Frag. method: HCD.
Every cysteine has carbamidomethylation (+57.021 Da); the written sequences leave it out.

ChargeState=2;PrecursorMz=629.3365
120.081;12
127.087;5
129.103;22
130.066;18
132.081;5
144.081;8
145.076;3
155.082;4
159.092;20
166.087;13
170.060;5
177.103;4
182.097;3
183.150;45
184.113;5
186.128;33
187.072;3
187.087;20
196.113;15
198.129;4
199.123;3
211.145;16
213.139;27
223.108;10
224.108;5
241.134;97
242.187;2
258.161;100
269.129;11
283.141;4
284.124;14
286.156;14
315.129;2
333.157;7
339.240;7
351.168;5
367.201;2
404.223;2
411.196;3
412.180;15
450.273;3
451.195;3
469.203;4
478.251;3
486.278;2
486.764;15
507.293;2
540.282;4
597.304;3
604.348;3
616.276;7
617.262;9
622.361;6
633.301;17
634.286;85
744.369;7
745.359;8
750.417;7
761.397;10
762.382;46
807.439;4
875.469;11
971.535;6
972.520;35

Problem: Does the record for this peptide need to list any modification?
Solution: Yep: deamidation on Q8.

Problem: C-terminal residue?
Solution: The residue is phenylalanine (F).

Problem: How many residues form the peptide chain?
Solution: It has 11 residues.

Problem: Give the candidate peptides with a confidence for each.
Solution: WVPIKPGQ[Deamidated]QGF
Conf.: 98%
Alternatives: none close

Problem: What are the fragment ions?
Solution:
120.081,imm F
127.087,internal PG-CO
155.082,internal PG
159.092,imm W
166.087,y1
183.150,internal PI-CO
187.072,internal GQ[Deamidated]
211.145,internal PI
223.108,y2
242.187,internal IK
258.161,a2
284.124,internal PGQ[Deamidated]
286.156,b2
315.129,internal GQ[Deamidated]Q
333.157,y3-H2O
339.240,internal PIK
351.168,y3
469.203,internal PGQ[Deamidated]QG
478.251,y9-NH3++
486.764,y9++
617.262,y6-NH3
622.361,internal PIKPGQ[Deamidated]
634.286,y6
745.359,y7-NH3
762.382,y7
875.469,y8
972.520,y9